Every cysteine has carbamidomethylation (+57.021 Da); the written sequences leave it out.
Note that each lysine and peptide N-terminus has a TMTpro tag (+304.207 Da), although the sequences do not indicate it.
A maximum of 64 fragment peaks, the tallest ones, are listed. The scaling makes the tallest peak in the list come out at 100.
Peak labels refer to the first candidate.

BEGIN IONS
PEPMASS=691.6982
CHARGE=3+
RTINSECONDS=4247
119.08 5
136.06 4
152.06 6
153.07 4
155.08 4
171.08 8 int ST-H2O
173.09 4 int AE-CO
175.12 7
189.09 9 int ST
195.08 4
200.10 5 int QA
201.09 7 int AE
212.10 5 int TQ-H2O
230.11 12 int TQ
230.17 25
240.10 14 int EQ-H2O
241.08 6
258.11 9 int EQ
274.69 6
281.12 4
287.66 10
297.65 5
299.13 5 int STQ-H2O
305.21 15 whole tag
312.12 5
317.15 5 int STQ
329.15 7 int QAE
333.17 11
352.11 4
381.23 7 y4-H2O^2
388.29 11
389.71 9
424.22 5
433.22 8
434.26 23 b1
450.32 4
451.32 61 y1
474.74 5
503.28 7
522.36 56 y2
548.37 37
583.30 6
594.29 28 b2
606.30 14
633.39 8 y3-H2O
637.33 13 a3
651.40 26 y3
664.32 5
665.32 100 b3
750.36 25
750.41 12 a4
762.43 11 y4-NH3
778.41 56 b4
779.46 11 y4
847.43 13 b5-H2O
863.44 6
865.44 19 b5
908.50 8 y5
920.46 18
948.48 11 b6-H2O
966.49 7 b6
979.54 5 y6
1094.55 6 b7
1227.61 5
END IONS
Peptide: ECAISTQAEQEAK (prob. 99%)
Calculated monoisotopic mass: 2072.0705 Da; Precursor error: +1.1 ppm; Share of listed intensity explained: 68%; Bond coverage: 12 of 12; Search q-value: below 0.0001; Organism: Homo sapiens; Precursor neutral mass: 2072.073 Da

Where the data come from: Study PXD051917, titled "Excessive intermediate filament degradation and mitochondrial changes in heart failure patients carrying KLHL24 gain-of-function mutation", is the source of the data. Species sampled: Homo sapiens. Protein cleavage by trypsin. Fragmentation by HCD; spectra measured on Orbitrap Exploris 480.